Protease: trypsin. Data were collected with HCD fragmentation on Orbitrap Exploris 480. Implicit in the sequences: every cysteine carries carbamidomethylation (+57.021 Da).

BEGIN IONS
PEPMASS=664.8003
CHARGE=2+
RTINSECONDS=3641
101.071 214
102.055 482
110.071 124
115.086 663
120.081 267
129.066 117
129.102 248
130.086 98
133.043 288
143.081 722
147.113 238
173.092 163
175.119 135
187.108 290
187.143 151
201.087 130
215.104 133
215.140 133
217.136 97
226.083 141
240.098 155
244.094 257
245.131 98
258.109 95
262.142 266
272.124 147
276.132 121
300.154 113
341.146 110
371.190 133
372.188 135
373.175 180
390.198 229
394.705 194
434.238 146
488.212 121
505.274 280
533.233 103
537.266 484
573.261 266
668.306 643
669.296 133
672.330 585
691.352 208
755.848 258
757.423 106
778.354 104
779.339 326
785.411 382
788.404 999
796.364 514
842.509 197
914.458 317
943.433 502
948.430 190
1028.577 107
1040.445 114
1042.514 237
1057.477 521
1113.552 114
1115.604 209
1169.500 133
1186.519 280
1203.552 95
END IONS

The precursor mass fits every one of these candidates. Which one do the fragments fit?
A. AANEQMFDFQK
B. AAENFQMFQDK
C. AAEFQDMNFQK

B
b and y ions matched in the spectrum: 5 for A, 12 for B and 5 for C.

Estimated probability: 99%
Labelled peaks: imm. Q at 101.07; imm. E at 102.06; a2 at 115.09; imm. F at 120.08; y1-H2O at 129.10; y1-NH3 at 130.09; b2 at 143.08; y1 at 147.11; internal-AE-CO at 173.09; internal-AE at 201.09; internal-EN-H2O at 226.08; internal-EN at 244.09; y2 at 262.14; b3 at 272.12; internal-FQ at 276.13; y3-H2O at 372.19; y3-NH3 at 373.18; y3 at 390.20; b5 at 533.23; y4 at 537.27; y5 at 668.31; y6-H2O at 778.35; y6-NH3 at 779.34; y6 at 796.36; y7 at 943.43; y8-NH3 at 1040.45; y8 at 1057.48; y9-NH3 at 1169.50; y9 at 1186.52
Another precursor seems to contribute: RTDAEVIEQCPWATTGR [z=3] - y1 at 175.12; y4 at 434.24; y5 at 505.27; b5 at 573.26; b6 at 672.33; y6 at 691.35; b7 at 785.41; y7 at 788.40; b8 at 914.46; y8 at 948.43; b9 at 1042.51